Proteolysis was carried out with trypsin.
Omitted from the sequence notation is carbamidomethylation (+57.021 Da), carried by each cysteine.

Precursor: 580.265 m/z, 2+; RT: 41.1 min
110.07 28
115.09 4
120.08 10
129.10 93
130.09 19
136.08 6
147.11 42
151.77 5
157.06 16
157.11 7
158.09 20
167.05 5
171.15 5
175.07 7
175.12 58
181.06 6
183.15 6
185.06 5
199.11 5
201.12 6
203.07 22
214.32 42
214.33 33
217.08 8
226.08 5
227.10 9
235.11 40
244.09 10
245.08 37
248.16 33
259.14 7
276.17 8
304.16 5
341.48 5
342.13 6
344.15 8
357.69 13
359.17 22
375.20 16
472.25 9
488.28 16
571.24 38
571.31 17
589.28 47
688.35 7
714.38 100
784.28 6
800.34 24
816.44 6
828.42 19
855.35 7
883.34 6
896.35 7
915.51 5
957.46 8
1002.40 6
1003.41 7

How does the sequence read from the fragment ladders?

The precursor has m/z 580.265 and charge 2+, which gives a neutral mass of 1158.515 Da.

Start at 19.018 (water plus a proton) and follow the y series from the C-terminus:
y1 175.12: +156.10 = R
y2 304.16: +129.04 = E
y3 375.20: +71.04 = A
y4 488.28: +113.08 = L/I
y6 714.38: +226.10 = perhaps E + P (order unknown)
y7 828.42: +114.04 = N
y8 957.46: +129.04 = E
Step from the last y ion to MH+: 202.06 = perhaps A + M, or D + S (order unknown)

Reading, N- to C-terminus: [gap 202.06]EN[gap 226.10]LAER (unresolved stretches are given as masses). Mass does not tell L from I, so L stands for either.

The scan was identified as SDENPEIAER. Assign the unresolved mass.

202.06 = SD (calculated 202.059)
226.10 = PE (calculated 226.095)
The whole peptide comes to 1158.515 Da, against 1158.515 measured.

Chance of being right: 0.99
Peak assignments: 175.12 y1, 304.16 y2, 375.20 y3, 488.28 y4, 714.38 y6, 357.69 y6²⁺, 828.42 y7, 957.46 y8, 203.07 b2, 157.11 y1-H2O, 158.09 y1-NH3, 185.06 b2-H2O, 175.07 a2